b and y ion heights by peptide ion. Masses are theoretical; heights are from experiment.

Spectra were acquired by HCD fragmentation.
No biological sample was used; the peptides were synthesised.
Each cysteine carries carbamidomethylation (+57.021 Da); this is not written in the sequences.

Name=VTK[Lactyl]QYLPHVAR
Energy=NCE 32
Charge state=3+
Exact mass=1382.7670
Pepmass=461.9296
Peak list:
175.119 46 <y1>
201.123 24 <b2>
241.645 3 <y4++>
246.156 20 <y2>
265.153 9 <b4++>
290.172 35 <y5++>
345.224 19 <y3>
346.714 4 <y6++>
401.239 5 <b3>
428.245 6 <y7++>
482.283 13 <y4>
529.298 7 <b4>
579.336 100 <y5>
592.333 18 <y9++>
605.335 12 <b10++>
642.857 2 <y10++>
692.361 4 <b5>
692.420 11 <y6>
805.445 1 <b6>
855.484 32 <y7>
983.542 16 <y8>
1039.557 1 <b8>

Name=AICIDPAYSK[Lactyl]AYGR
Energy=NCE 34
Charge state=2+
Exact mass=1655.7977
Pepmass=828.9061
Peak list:
175.119 3 <y1>
185.128 7 <b2>
232.140 4 <y2>
395.204 3 <y3>
466.241 5 <y4>
542.775 2 <y9++>
600.288 1 <y10++>
666.357 3 <y5>
753.389 10 <y6>
793.388 1 <y13++>
916.452 9 <y7>
987.489 5 <y8>
1084.542 100 <y9>
1199.569 31 <y10>
1312.653 10 <y11>

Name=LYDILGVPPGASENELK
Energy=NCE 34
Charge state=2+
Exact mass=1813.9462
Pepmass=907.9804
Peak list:
147.113 3 <y1>
260.197 2 <y2>
277.155 5 <b2>
389.239 1 <y3>
392.182 31 <b3>
472.738 1 <y9++>
503.282 2 <y4>
505.266 5 <b4>
521.264 3 <y10++>
618.350 1 <b5>
632.325 1 <y5>
675.371 3 <b6>
719.357 3 <y6>
774.440 1 <b7>
790.394 2 <y7>
847.416 9 <y8>
944.468 14 <y9>
1041.521 100 <y10>
1140.589 3 <y11>
1197.611 7 <y12>
1310.695 3 <y13>
1312.678 1 <b13>

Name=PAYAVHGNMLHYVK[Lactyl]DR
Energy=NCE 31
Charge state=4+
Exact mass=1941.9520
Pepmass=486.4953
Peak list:
169.097 55 <b2>
175.119 76 <y1>
245.635 1 <y3++>
290.146 15 <y2>
295.169 12 <y4++>
297.156 17 <y6+++>
320.166 27 <b6++>
332.160 25 <b3>
348.677 1 <b7++>
376.701 10 <y5++>
397.862 11 <b11+++>
403.198 40 <b4>
405.698 46 <b8++>
445.230 46 <y6++>
452.217 4 <b12+++>
471.219 35 <b9++>
481.238 57 <y11+++>
490.262 55 <y3>
501.772 6 <y7++>
502.266 20 <b5>
514.261 44 <y12+++>
527.761 5 <b10++>
537.940 36 <y13+++>
567.292 14 <y8++>
589.330 100 <y4>
592.295 49 <y14+++>
596.290 19 <b11++>
615.974 21 <y15+++>
624.314 4 <y9++>
639.325 8 <b6>
652.824 63 <y10++>
677.822 2 <b12++>
696.346 2 <b7>
721.354 67 <y11++>
727.356 8 <b13++>
752.394 97 <y5>
770.888 15 <y12++>
806.407 14 <y13++>
810.389 8 <b8>
827.414 1 <b14++>
887.938 1 <y14++>
889.453 43 <y6>
923.457 1 <y15++>
941.430 8 <b9>
1002.537 1 <y7>
1054.514 9 <b10>
1247.620 1 <y9>
1304.642 2 <y10>

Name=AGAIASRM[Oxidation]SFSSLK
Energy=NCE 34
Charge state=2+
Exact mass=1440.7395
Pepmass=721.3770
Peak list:
129.066 4 <b2>
147.113 100 <y1>
200.103 17 <b3>
260.197 19 <y2>
313.187 7 <b4>
347.229 9 <y3>
384.224 8 <b5>
434.261 9 <y4>
565.287 11 <y10++>
581.329 34 <y5>
621.829 78 <y11++>
668.361 64 <y6>
815.397 22 <y7>
1242.651 44 <y11>

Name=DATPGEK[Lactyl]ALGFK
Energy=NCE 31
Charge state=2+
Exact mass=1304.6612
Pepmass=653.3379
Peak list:
147.113 31 <y1>
187.071 45 <b2>
288.119 14 <b3>
294.181 6 <y2>
351.203 10 <y3>
368.224 1 <y6++>
461.256 1 <y8++>
464.287 7 <y4>
509.782 100 <y9++>
535.324 10 <y5>
560.306 10 <y10++>
735.440 5 <y6>
771.352 1 <b7>
842.389 2 <b8>
864.483 7 <y7>
921.504 14 <y8>
1018.557 43 <y9>
1119.604 1 <y10>

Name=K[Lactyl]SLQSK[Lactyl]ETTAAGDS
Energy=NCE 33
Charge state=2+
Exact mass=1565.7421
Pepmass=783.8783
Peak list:
106.050 24 <y1>
221.077 100 <y2>
278.098 31 <y3>
288.155 92 <b2>
349.135 71 <y4>
401.239 65 <b3>
420.173 29 <y5>
473.248 66 <b7++>
521.220 24 <y6>
523.772 30 <b8++>
529.298 93 <b4>
616.330 40 <b5>
622.268 27 <y7>
816.446 50 <b6>
945.489 68 <b7>

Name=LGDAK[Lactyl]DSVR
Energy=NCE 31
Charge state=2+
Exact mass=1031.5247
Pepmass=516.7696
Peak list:
171.113 30 <b2>
175.119 63 <y1>
274.187 6 <y2>
286.140 32 <b3>
338.685 14 <y5++>
357.177 7 <b4>
361.219 24 <y3>
374.203 15 <y6++>
431.717 4 <y7++>
460.228 11 <y8++>
476.246 62 <y4>
557.293 5 <b5>
672.320 2 <b6>
676.362 53 <y5>
747.400 42 <y6>
862.427 40 <y7>
919.448 100 <y8>

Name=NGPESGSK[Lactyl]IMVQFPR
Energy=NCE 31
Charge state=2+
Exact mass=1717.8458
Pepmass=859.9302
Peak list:
172.072 9 <b2>
175.119 29 <y1>
269.124 23 <b3>
272.172 53 <y2>
398.167 6 <b4>
419.240 34 <y3>
485.199 1 <b5>
542.221 8 <b6>
547.299 61 <y4>
629.253 6 <b7>
646.367 62 <y5>
661.350 2 <y11++>
774.398 15 <y13++>
777.408 100 <y6>
802.909 6 <y14++>
829.369 2 <b8>
890.492 49 <y7>
942.453 7 <b9>
1073.493 2 <b10>
1090.608 21 <y8>
1177.640 32 <y9>
1234.661 65 <y10>
1300.620 1 <b12>
1321.693 36 <y11>
1447.689 2 <b13>
1450.736 7 <y12>

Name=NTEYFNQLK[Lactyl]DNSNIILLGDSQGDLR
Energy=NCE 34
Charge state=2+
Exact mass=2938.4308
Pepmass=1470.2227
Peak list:
175.119 29 <y1>
216.098 16 <b2>
288.203 92 <y2>
508.204 17 <b4>
675.342 67 <y6>
847.390 100 <y8>
960.474 54 <y9>
1073.559 73 <y10>
1186.643 44 <y11>
1729.871 23 <y16>